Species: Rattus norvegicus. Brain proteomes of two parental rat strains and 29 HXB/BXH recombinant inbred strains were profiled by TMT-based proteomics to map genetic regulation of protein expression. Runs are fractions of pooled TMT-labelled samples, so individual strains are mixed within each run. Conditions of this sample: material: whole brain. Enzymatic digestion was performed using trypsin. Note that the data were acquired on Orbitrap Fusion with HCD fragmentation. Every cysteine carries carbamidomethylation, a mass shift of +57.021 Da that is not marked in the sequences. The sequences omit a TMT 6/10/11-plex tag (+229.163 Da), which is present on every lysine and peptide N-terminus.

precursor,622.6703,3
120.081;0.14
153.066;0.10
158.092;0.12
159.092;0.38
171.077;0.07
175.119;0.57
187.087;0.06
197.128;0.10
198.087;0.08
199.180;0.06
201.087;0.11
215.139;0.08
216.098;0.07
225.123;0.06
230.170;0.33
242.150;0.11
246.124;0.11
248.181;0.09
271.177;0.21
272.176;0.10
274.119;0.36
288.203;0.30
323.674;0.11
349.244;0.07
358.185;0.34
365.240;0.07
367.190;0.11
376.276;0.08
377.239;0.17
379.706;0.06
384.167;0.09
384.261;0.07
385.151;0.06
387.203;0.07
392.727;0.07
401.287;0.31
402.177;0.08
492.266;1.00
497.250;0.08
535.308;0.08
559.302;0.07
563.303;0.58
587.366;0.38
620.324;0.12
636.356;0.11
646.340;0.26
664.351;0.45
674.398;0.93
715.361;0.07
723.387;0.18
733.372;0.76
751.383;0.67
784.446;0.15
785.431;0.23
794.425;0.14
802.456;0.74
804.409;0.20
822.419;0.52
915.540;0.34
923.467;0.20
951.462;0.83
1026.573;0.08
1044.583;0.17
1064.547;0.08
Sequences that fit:
* FDATSAELQSWILR, 0.99
Precursor mass error: +0.3 ppm
From protein: Utrophin (Utrn, G3V7L1)
Observed mass: 1864.989 Da
Residues the ladder does not order: none
Peaks accounted for: 175.12 is y_1 +R, 288.20 is y_2 +L, 401.29 is y_3 +I, 587.37 is y_4 +W, 674.40 is y_5 +S, 802.46 is y_6 +Q, 915.54 is y_7 +L, 1044.58 is y_8 +E, 377.24 is b_1 +F, 492.27 is b_2 +D, 563.30 is b_3 +A, 664.35 is b_4 +T, 751.38 is b_5 +S, 822.42 is b_6 +A, 951.46 is b_7 +E, 1064.55 is b_8 +L, 158.09 is y_1-NH3, 271.18 is y_2-NH3, 384.26 is y_3-NH3, 784.45 is y_6-H2O, 785.43 is y_6-NH3, 392.73 is y_6-H2O^2, 1026.57 is y_8-H2O, 646.34 is b_4-H2O, 733.37 is b_5-H2O, 804.41 is b_6-H2O, 349.24 is a_1, 535.31 is a_3, 636.36 is a_4, 723.39 is a_5, 794.43 is a_6, 923.47 is a_7, 198.09 is int(QS-H2O), 201.09 is int(AE), 216.10 is int(QS), 242.15 is int(LQ), 246.12 is int(SW-CO), 274.12 is int(SW), 384.17 is int(QSW-H2O), 387.20 is int(SWI), 402.18 is int(QSW), 120.08 is imm. F, 159.09 is imm. W, 230.17 is tag ion